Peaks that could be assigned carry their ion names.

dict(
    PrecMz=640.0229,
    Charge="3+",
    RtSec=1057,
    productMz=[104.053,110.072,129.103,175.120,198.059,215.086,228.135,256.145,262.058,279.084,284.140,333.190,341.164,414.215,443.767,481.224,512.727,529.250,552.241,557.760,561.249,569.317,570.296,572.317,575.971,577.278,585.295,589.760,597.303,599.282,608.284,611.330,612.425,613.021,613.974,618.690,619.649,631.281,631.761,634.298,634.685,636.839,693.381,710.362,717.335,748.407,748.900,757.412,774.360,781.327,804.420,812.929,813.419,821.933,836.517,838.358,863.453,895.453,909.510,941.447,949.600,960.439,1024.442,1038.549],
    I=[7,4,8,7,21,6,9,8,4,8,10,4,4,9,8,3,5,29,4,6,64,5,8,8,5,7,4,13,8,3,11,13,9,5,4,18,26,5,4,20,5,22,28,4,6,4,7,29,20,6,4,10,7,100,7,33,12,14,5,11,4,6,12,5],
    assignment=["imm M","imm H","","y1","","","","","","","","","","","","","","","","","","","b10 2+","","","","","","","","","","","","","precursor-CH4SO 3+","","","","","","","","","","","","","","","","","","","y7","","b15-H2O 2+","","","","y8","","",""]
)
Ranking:
1) GREIM(+15.99)HTQLGHQLLLR (confidence 90%)
Share of listed intensity explained: 9%; Cleavages seen: 4 of 15; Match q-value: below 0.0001; From protein: Translation initiation factor IF-3 (infC, A0A1M6F777); Location: 138-153; Observed mass: 1917.047 Da; Order not shown by the fragments: G1-Q8, H11-L15

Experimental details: Sampled organism(s): Desulfofundulus sp. TPOSR. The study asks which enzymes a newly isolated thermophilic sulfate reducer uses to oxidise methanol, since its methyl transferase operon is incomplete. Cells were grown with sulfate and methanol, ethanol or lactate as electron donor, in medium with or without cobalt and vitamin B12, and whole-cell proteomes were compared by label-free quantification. The sample: strain: TPOSR (DSM 110707); genome: GCF_011393055.1; material: cells; treatment: lactate (20 mM) as electron donor; time: mid-exponential phase. Digestion of the proteins employed trypsin. These are HCD spectra acquired on Orbitrap Exploris 480.